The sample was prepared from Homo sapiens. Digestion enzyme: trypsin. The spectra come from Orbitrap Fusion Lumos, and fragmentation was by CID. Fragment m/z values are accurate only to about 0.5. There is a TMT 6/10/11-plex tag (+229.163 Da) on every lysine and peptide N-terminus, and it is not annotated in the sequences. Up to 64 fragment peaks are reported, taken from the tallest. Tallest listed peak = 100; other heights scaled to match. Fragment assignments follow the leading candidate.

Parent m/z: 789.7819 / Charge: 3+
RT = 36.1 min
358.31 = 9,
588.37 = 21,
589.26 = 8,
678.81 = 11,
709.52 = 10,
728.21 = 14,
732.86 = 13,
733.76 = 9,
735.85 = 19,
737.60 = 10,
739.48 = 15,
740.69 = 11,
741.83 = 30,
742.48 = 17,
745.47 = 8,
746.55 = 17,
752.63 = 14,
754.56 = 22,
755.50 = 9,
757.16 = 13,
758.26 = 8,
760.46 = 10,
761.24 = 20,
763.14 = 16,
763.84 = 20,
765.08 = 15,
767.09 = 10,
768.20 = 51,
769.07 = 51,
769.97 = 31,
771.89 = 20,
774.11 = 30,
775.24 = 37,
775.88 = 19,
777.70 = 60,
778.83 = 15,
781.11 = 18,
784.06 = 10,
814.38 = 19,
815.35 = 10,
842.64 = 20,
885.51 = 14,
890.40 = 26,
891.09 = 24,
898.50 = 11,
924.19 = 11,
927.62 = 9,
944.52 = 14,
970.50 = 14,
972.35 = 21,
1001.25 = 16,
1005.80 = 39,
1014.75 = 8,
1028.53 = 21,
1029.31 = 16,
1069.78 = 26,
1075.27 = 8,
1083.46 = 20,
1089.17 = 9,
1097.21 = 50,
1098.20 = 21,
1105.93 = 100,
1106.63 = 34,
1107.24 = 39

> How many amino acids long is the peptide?
Length: 15 residues.

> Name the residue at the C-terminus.
R, arginine.

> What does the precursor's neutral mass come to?
That works out to 2366.324 Da: (m/z − 1.00728) × 3.

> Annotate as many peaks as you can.
y4	588.37
y6	814.38
y7	885.51
y9^2	678.81
y12^2	842.64
y13^2	924.19
y14^2	1005.80
b1	358.31
b5	898.50
b8^2	741.83
b9^2	777.70
b12^2	972.35
b13^2	1028.53
b14^2	1097.21
p-18^3	784.06
y4 13C	589.26
y6 13C	815.35

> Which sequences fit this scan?
1) QYYTLLNKAPEYLHR	secure, 99%

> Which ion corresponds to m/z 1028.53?
Peak at m/z 1028.53, assigned b13^2: the first 13 residues (QYYTLLNKAPEYL), charge 2+.